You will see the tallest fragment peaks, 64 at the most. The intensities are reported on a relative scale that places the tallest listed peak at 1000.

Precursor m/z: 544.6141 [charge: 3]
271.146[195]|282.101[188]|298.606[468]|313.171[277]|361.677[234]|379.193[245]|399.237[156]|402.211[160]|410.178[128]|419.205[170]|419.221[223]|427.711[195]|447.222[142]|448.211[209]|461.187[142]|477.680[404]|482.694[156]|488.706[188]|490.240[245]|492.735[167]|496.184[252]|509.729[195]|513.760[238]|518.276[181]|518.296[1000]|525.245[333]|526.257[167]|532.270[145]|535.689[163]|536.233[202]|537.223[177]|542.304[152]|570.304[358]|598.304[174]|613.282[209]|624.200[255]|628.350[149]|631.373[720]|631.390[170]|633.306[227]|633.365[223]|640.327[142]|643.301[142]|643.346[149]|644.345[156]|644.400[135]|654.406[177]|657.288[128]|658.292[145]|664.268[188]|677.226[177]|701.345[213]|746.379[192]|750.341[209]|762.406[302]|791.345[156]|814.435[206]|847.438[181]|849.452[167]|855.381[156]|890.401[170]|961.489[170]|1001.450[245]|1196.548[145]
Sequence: NREVATNSELVQSGK (99%)
Modified residues: none
Chemical formula: C66H114N22O26
Monoisotopic mass: 1630.8275 Da
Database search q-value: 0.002
Order taken from the database: N1-R2, E3-A5, S8-E9, Q12-K15
Annotation:
ion	m/z
y(4)	419.221
y(5) +V	518.296
y(6) +L	631.373
y(8) +SE	847.438
y(9) +N	961.489
b(2) +NR	271.146
b(5) +EVA	570.304
b(9)	1001.450
b(8)-17	855.381
b(8)-18(2+)	427.711
b(11)-18(2+)	598.304
a(5)	542.304

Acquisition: Organism of origin: Homo sapiens. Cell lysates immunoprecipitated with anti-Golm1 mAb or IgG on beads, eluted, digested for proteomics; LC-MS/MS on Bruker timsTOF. Conditions of this sample: strain: HIEC-6; treatment: anti-Golm1 (GP73) antibody pull-down; extract: immunoprecipitation. Cleavage enzyme: trypsin. Measured on Bruker Daltonics timsTOF series.